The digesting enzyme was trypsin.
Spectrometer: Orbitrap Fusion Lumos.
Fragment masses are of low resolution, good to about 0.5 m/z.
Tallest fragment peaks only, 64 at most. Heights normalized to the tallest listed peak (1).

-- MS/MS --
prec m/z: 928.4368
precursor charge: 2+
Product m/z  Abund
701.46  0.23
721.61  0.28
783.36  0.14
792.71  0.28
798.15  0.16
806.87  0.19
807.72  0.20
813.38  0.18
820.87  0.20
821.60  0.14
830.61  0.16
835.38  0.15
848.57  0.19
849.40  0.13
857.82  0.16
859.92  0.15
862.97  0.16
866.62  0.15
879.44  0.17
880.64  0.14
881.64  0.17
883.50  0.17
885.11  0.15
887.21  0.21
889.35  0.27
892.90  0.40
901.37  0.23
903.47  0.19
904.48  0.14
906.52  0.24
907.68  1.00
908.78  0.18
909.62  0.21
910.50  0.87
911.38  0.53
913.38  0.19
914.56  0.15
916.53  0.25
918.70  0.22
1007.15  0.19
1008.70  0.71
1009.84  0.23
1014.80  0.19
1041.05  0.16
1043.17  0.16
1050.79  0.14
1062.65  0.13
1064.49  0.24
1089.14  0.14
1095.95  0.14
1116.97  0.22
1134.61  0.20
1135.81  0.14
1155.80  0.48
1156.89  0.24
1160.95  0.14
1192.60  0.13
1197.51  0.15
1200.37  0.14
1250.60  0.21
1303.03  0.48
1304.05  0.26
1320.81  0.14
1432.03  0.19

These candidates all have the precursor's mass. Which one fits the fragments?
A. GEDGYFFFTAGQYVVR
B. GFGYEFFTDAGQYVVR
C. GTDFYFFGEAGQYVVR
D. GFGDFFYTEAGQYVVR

It's B: GFGYEFFTDAGQYVVR. Per candidate, the matched b and y ions number 7 for A, 14 for B, 7 for C and 7 for D.

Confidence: high, 99%
Ion assignments:
y8+	907.68
y9+	1008.70
y11+	1303.03
y10+	1155.80
y7+	792.71
y6+	721.61
y11+ iso1	1304.05
y10+ iso1	1156.89
y9+ iso1	1009.84
b6+	701.46
y12+	1432.03
b7+	848.57
y8+ iso1	908.78
b7-H2O+	830.61
y13++	798.15
b12+	1320.81
b7+ iso1	849.40
b11+	1192.60